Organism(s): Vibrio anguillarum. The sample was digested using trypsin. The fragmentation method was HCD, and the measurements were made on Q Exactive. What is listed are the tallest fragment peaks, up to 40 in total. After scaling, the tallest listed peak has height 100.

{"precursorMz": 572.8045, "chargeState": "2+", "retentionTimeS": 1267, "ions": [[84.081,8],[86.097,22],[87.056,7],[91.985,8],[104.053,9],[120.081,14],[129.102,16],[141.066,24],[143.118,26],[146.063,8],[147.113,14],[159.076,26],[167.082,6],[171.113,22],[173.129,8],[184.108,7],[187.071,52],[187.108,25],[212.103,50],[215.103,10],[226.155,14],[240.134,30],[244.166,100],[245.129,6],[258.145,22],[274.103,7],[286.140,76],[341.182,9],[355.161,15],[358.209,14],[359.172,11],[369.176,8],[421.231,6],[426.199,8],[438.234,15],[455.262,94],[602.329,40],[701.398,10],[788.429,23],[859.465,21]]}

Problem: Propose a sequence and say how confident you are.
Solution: ADVASVFPNPK
Posterior probability: 99%

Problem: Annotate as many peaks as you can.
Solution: 147.113 [y1 +K], 244.166 [y2 +P], 358.209 [y3 +N], 455.262 [y4 +P], 602.329 [y5 +F], 701.398 [y6 +V], 788.429 [y7 +S], 859.465 [y8 +A], 187.071 [b2 +AD], 286.140 [b3 +V], 129.102 [y1-H2O], 226.155 [y2-H2O], 341.182 [y3-NH3], 438.234 [y4-NH3], 421.231 [y8-H2O++], 426.199 [b5-H2O], 159.076 [a2], 258.145 [a3], 143.118 [VA-CO internal], 171.113 [VA internal], 184.108 [PN-CO internal], 187.108 [SV internal], 212.103 [PN internal], 215.103 [DV internal], 245.129 [FP internal], 359.172 [FPN internal], 84.081 [imm. K-NH3], 87.056 [imm. N], 120.081 [imm. F]

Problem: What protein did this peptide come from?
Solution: Sulfate ABC transporter substrate-binding protein (EAY46_10370, A0ABR9Z4V3), residues 140 to 150 (other genes whose proteins hold it: 4).